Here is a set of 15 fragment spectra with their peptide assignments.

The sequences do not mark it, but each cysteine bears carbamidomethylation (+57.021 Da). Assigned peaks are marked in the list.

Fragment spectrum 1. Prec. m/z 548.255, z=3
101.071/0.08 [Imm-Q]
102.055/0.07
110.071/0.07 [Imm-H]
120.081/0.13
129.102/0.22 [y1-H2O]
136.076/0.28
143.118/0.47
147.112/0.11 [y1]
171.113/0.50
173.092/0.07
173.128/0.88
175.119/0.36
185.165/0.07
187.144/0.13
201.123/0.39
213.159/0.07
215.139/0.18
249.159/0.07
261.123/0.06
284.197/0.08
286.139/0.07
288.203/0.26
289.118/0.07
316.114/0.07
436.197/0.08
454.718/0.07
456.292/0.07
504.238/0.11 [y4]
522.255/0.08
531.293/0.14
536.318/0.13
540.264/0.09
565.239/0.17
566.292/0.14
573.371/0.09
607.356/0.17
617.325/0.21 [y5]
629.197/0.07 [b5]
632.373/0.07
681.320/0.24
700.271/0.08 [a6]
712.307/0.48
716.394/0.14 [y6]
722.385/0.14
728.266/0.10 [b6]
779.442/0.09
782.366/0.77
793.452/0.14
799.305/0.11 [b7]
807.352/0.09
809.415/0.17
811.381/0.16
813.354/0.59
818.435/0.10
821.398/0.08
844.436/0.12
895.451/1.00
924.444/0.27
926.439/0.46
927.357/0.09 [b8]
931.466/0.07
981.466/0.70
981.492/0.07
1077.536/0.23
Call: DTCHDVAQVLNQDK
Confidence: 0.90
Not ruled out: none in contention
Formula: C66H107N21O26S
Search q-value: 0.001

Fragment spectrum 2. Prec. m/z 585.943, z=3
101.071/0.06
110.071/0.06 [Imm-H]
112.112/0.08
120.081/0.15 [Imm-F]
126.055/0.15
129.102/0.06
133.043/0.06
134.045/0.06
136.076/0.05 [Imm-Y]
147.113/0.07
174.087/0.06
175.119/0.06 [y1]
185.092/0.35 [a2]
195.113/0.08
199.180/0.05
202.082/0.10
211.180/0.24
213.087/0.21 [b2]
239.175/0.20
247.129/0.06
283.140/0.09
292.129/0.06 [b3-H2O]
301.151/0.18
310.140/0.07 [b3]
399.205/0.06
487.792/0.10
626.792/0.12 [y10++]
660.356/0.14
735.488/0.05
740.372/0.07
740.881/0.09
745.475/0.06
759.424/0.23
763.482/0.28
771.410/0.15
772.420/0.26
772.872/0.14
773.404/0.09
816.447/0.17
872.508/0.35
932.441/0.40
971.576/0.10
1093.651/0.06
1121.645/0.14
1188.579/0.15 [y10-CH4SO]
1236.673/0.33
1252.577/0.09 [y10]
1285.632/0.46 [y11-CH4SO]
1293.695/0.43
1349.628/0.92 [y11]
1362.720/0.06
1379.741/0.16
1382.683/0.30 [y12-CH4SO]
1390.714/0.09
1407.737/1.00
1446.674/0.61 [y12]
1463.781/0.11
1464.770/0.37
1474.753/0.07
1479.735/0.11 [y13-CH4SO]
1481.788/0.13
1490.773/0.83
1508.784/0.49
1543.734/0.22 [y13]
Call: DPPPPPSYGFHM[+15.9949]LER
Confidence: 0.90
Not ruled out: none in contention
Formula: C80H114N20O23S
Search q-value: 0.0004

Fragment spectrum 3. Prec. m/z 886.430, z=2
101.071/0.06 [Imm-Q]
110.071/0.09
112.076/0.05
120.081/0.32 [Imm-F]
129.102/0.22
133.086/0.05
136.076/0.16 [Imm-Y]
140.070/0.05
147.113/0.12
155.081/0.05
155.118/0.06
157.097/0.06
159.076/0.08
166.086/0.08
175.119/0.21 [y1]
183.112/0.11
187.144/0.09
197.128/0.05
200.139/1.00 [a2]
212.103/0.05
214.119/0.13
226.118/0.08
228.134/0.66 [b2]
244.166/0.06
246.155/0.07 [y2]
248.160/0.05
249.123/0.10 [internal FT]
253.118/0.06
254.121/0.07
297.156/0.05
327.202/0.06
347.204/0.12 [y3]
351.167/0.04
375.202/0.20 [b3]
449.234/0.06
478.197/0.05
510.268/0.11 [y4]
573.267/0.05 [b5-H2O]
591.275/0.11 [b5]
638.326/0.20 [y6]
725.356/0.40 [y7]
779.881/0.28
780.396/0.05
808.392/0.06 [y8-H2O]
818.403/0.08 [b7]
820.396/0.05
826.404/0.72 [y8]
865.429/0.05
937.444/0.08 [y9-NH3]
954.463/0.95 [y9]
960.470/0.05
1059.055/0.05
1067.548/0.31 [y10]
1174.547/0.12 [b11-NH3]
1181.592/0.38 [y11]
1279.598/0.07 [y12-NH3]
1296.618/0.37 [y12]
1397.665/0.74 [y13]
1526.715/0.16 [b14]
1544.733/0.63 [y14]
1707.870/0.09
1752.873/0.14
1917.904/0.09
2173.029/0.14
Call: NIFTDNLQTSGAYTAR
Confidence: 0.99
Not ruled out: none in contention
Formula: C76H118N22O27
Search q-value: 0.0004

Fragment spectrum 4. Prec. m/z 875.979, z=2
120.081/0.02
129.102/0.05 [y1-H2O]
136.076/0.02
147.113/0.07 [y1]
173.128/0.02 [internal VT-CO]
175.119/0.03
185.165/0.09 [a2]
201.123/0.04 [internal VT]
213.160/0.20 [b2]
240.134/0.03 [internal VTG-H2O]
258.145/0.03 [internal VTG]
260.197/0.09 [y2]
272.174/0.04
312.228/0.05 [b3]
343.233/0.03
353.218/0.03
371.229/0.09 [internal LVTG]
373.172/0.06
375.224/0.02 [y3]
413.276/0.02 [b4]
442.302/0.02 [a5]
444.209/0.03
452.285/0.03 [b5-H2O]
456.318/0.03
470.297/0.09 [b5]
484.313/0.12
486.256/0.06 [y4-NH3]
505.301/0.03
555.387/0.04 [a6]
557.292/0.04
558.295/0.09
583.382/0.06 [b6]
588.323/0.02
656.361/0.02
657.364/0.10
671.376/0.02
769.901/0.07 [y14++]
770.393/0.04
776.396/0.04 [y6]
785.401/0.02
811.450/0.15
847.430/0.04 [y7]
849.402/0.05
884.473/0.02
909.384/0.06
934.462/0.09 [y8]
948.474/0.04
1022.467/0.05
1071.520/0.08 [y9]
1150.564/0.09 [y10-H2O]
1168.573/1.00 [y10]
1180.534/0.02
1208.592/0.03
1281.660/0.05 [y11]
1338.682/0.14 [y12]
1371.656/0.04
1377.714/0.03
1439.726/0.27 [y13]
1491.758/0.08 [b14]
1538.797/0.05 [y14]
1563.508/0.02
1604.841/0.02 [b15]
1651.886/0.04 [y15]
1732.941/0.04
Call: VLVTGLPHSASWQDLK
Confidence: 0.99
Not ruled out: none in contention
Formula: C80H127N21O23
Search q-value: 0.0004

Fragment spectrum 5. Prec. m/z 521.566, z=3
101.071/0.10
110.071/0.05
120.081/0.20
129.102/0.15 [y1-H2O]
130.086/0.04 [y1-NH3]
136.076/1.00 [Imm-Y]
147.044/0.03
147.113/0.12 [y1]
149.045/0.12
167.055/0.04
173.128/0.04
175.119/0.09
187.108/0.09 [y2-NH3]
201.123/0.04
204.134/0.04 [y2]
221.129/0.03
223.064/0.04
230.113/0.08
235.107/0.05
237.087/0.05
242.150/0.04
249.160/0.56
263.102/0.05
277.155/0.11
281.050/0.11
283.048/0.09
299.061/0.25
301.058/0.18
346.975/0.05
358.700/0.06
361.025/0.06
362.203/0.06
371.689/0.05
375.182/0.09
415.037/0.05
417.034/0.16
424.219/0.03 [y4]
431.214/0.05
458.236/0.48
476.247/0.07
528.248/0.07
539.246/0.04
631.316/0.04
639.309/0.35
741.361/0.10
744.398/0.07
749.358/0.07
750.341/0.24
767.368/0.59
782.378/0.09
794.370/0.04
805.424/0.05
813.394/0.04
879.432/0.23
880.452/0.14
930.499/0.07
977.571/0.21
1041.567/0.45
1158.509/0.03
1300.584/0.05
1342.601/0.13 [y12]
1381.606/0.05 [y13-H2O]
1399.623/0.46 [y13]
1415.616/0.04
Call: YGGSDRYPENGYGK
Confidence: 0.90
Not ruled out: none in contention
Formula: C68H95N19O24
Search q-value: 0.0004

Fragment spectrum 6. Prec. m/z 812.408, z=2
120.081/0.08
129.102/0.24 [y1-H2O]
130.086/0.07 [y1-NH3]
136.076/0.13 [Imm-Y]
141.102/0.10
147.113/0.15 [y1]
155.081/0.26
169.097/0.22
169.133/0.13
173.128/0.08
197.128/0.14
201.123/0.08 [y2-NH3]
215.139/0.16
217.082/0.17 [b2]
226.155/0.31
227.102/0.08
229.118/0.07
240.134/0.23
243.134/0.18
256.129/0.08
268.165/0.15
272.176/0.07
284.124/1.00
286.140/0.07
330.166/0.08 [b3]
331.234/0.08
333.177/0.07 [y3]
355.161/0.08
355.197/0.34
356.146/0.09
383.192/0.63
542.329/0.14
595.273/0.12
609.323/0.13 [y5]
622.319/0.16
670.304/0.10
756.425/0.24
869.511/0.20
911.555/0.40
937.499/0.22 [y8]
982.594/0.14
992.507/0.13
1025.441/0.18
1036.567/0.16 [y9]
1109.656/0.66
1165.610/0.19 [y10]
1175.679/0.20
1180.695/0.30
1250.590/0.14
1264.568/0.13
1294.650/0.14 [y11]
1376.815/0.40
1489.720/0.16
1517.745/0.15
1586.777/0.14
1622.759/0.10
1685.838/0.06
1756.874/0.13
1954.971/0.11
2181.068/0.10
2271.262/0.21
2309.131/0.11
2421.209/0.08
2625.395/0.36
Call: TDLEEVNTLYLDAK
Confidence: 0.90
Not ruled out: none in contention
Formula: C71H114N16O27
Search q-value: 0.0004

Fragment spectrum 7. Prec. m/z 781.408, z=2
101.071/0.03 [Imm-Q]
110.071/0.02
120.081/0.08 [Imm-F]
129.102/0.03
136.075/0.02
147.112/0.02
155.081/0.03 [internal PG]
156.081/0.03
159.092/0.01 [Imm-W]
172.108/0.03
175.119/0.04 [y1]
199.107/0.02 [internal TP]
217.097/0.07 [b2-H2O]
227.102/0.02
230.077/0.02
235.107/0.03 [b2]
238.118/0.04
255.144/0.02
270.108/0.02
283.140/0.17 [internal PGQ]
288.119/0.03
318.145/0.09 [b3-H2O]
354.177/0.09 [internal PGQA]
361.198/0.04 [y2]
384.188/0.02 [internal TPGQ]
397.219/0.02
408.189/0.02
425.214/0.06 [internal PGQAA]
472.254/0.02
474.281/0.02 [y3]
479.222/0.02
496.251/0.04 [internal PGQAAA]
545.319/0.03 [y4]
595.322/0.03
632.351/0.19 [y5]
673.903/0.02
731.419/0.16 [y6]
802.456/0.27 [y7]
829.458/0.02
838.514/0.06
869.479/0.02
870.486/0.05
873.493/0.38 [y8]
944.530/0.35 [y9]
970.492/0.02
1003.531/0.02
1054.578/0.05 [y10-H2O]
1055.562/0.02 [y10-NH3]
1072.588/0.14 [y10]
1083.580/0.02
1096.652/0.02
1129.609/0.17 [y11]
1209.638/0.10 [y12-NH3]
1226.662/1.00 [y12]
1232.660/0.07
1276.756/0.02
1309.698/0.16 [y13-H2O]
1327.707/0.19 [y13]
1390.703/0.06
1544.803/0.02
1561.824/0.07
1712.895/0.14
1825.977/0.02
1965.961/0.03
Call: FSTPGQAAAVSALWR
Confidence: 0.99
Not ruled out: none in contention
Formula: C71H108N20O20
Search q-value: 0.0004

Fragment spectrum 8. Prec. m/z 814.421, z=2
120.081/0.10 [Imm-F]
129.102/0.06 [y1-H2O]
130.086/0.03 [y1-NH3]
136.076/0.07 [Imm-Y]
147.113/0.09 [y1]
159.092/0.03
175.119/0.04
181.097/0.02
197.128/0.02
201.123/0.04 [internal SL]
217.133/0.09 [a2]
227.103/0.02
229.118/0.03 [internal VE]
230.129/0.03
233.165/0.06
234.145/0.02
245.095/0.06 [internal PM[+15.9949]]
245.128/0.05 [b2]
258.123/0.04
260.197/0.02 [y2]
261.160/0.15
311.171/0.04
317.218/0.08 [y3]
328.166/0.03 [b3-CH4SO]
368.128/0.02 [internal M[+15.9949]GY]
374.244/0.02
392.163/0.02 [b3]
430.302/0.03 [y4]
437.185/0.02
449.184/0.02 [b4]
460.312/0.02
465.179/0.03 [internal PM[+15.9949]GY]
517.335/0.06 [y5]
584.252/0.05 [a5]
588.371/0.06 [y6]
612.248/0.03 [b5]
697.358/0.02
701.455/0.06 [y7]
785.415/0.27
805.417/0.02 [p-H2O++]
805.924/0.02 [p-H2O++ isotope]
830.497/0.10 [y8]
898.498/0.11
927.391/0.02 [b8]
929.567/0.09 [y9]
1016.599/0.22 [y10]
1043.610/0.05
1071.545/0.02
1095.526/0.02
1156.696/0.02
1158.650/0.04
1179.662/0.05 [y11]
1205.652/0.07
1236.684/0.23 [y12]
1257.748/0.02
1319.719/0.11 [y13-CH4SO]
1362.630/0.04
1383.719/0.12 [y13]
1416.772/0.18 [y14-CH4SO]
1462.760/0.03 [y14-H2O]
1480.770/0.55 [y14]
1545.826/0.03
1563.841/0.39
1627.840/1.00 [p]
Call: FPM[+15.9949]GYSVEIASLGLK
Confidence: 0.99
Not ruled out: none in contention
Formula: C75H118N16O22S
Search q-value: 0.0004

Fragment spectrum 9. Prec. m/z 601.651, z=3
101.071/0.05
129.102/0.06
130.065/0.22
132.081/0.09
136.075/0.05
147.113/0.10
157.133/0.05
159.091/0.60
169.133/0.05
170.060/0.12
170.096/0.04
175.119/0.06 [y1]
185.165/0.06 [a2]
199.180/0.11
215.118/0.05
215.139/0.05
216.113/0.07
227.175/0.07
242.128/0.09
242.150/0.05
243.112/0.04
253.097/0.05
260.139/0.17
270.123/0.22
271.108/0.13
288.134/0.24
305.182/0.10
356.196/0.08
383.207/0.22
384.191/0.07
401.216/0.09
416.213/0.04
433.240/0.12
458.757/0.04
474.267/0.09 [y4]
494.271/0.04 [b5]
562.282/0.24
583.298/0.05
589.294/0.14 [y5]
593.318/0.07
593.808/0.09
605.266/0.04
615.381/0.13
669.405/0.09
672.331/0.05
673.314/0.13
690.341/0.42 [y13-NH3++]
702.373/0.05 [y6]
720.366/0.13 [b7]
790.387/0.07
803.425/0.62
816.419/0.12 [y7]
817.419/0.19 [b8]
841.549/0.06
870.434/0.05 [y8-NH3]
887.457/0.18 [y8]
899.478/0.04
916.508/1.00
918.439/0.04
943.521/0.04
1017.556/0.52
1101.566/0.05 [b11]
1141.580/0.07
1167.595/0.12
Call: LVGHSPEPVANLDLGER
Confidence: 0.99
Not ruled out: none in contention
Formula: C78H127N23O26
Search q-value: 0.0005

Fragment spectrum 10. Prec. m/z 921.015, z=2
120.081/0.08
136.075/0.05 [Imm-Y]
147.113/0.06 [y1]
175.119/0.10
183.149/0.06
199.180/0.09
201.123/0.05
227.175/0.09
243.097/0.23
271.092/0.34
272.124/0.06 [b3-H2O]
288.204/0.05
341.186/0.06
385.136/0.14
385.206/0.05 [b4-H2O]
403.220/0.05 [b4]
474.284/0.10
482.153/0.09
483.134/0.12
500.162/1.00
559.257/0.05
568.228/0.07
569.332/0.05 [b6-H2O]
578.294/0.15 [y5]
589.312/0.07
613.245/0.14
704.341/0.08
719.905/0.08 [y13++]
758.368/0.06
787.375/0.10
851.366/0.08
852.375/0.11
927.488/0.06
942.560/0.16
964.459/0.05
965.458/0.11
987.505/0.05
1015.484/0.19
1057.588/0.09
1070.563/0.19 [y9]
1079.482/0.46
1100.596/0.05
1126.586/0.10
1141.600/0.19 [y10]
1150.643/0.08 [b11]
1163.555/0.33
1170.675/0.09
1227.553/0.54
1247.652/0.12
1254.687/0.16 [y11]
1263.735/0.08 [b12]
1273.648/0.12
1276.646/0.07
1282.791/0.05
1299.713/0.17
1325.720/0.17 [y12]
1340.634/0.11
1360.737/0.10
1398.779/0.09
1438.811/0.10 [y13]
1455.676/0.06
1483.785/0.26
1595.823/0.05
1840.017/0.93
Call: TTSILALAHELLGPNYK
Confidence: 0.99
Not ruled out: none in contention
Formula: C84H137N21O25
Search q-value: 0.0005

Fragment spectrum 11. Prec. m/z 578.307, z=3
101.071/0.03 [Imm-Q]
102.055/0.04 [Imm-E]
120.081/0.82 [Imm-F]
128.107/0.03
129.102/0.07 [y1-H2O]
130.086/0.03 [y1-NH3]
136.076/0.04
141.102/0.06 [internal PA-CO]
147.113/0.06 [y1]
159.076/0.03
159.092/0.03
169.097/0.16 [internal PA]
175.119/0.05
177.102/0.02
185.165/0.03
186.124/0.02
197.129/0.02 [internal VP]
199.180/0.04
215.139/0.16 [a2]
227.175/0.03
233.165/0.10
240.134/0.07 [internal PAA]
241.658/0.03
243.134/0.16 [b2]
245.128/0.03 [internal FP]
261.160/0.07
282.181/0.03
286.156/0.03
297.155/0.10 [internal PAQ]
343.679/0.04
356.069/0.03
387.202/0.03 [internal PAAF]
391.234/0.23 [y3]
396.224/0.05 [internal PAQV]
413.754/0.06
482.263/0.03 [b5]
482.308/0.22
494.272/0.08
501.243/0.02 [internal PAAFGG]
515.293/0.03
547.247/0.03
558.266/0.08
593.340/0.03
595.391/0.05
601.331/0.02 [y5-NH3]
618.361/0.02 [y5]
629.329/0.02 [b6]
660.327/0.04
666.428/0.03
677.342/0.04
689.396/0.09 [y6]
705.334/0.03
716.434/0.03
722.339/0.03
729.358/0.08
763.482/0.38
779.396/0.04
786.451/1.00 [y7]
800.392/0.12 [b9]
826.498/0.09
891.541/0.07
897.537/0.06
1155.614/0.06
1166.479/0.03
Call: LEPAAFGGGFPAQVPFK
Confidence: 0.99
Not ruled out: none in contention
Formula: C84H121N19O21
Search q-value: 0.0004

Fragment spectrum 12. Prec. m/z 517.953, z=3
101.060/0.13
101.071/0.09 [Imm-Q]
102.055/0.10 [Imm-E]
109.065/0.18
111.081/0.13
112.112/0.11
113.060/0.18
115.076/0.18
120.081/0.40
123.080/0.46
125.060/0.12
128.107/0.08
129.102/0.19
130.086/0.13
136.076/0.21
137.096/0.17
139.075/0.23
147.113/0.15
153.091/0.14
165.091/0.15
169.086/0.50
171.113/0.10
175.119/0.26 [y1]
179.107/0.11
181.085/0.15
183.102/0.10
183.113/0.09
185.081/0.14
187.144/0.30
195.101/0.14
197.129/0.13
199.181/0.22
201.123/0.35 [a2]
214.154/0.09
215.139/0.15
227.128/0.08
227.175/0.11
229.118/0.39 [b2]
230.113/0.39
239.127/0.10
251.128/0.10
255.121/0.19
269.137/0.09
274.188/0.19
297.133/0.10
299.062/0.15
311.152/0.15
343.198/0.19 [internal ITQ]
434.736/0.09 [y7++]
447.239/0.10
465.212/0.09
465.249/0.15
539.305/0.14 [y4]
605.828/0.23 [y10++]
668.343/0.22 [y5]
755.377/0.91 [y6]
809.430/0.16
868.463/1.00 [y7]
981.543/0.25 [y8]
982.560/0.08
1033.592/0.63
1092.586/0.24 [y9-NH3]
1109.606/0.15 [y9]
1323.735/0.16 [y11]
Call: LDITQILSEVQHR
Confidence: 0.99
Not ruled out: none in contention
Formula: C67H114N20O22
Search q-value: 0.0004

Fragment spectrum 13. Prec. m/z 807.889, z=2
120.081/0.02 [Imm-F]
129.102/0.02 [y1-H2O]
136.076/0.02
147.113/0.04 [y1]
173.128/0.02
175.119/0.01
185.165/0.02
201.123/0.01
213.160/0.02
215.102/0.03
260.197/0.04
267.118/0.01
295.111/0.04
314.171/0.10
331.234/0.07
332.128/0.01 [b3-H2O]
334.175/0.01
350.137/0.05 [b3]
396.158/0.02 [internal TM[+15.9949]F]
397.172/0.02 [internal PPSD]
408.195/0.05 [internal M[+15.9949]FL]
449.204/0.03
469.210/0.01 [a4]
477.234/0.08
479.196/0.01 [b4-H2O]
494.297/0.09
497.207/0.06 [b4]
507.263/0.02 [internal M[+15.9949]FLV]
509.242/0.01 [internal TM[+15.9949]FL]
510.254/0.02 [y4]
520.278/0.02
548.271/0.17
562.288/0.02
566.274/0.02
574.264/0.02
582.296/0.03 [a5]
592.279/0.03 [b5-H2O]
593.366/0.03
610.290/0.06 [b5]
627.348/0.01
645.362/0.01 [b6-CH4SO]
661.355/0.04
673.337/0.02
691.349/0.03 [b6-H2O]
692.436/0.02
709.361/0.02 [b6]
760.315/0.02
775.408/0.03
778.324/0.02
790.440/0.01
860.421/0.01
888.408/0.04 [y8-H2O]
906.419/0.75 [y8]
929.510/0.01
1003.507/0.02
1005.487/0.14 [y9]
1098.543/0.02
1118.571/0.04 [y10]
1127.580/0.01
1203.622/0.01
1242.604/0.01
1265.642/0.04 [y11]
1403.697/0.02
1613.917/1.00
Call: TTM[+15.9949]FLVPPSDFSEK
Confidence: 0.90
Not ruled out: none in contention
Formula: C73H111N15O24S
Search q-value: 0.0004

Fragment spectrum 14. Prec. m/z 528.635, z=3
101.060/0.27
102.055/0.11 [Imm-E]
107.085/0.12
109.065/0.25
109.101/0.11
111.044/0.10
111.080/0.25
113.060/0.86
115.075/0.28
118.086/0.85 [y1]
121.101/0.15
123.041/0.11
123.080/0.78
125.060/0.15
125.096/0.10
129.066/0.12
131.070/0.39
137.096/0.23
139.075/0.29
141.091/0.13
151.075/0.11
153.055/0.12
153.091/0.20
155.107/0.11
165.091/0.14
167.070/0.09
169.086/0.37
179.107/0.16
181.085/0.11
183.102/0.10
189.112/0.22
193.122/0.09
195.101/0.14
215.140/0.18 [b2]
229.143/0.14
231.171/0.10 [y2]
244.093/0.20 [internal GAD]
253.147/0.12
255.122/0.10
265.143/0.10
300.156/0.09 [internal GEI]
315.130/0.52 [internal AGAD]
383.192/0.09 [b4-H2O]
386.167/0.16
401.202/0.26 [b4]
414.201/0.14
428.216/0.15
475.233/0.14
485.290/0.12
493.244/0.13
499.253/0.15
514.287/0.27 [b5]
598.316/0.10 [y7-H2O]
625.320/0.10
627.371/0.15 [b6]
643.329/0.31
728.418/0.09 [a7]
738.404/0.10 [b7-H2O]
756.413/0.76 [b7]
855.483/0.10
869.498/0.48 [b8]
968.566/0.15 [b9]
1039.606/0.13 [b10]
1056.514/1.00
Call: ITGEILEIVAGADALV
Confidence: 0.99
Not ruled out: none in contention
Formula: C71H122N16O24
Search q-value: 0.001

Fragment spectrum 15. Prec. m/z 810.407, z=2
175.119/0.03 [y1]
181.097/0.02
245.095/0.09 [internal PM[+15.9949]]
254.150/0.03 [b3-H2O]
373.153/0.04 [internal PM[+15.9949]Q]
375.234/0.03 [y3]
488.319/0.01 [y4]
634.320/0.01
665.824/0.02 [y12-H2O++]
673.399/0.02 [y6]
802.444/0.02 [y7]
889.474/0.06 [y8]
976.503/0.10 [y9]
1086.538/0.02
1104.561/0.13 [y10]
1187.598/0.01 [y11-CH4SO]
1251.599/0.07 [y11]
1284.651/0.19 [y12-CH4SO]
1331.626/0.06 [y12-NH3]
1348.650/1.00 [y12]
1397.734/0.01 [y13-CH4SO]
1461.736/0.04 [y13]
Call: ASIPM[+15.9949]QSSENALTVR
Confidence: 0.99
Not ruled out: none in contention
Formula: C66H114N20O25S
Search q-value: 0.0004

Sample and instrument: The sample is from Nicotiana benthamiana. Digested with trypsin. Fragment peaks have been charge-reduced to 1+ wherever their charge could be determined.